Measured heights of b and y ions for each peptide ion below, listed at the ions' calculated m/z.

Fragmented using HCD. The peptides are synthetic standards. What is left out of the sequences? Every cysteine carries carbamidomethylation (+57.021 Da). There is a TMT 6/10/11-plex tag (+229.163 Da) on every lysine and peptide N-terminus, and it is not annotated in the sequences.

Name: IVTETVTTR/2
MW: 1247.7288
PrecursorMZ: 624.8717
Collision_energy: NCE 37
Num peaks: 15
175.119 66 y1
276.167 11 y2
343.254 82 b1
377.214 8 y3
442.323 42 b2
476.283 7 y4
543.370 21 b3
577.330 41 y5
672.413 58 b4
706.373 14 y6
773.461 84 b5
807.421 47 y7
872.529 29 b6
906.489 100 y8
973.577 15 b7

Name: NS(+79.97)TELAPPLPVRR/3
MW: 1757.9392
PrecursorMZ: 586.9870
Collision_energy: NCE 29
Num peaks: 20
175.119 14 y1
264.174 11 y4++
344.213 3 b1
369.243 7 y6++
417.769 100 y7++
430.288 1 y3
453.288 13 y8++
509.830 16 y9++
511.211 4 b2
527.341 19 y4
574.351 3 y10++
612.259 1 b3
624.875 20 y11++
640.425 3 y5
737.478 15 y6
741.302 19 b4
792.921 3 b12++
834.531 10 y7
854.386 12 b5
925.423 24 b6

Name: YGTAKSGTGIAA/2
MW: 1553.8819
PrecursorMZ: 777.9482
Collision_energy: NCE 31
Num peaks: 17
161.092 1 y2
393.234 15 b1
450.255 4 b2
533.818 9 b6++
551.303 5 b3
562.329 6 b7++
612.853 20 b8++
622.340 4 b4
641.364 53 b9++
697.906 100 b10++
733.424 83 b11++
933.557 3 y8
979.598 2 b5
1004.594 3 y9
1105.641 2 y10
1162.663 9 y11
1281.720 1 b9